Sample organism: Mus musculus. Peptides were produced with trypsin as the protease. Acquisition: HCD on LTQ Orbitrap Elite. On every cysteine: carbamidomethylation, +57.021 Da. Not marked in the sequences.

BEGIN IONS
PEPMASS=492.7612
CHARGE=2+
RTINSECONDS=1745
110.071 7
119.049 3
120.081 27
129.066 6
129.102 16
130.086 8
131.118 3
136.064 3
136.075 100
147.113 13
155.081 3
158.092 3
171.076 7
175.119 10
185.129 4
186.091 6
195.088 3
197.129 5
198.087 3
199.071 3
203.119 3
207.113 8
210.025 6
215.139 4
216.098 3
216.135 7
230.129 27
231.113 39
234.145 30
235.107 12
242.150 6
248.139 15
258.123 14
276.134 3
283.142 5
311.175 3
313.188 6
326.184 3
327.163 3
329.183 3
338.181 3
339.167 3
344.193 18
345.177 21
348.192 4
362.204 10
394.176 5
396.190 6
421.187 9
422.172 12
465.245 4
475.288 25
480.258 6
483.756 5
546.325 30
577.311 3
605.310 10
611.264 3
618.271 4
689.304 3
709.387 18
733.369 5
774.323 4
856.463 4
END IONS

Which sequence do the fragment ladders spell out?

The precursor's neutral mass is 983.508 Da, given m/z 492.7612 and charge 2+.

y series, reading in from the C-terminus, initial value water plus a proton (19.018):
y1 147.113: +128.095 = K
y2 234.145: +87.032 = S
y3 362.204: +128.059 = Q
y4 475.288: +113.084 = L/I
y5 546.325: +71.037 = A
y6 709.387: +163.062 = Y
y7 856.463: +147.076 = F
Interval from the last y ion to the full peptide (MH+): 128.05 = Q

Matched to QFYALQSK, 983.508 Da calc. The steps do not tell L from I, so the letters chosen there are not shown by the ladders.

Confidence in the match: 0.99
Peak annotations:
120.081 immonium F
129.102 y1-H2O
130.086 y1-NH3
136.075 immonium Y
147.113 y1
185.129 internal-AL
198.087 internal-QS-H2O
207.113 internal-YA-CO
216.098 internal-QS
216.135 y2-H2O
234.145 y2
235.107 internal-YA
242.150 internal-LQ
248.139 a2
258.123 b2-H2O
276.134 b2
313.188 internal-ALQ
329.183 internal-LQS
344.193 y3-H2O
345.177 y3-NH3
348.192 internal-YAL
362.204 y3
421.187 b3-H2O
422.172 b3-NH3
475.288 y4
483.756 prec-H2O(2+)
546.325 y5
605.310 b5-H2O
709.387 y6
733.369 b6-H2O
856.463 y7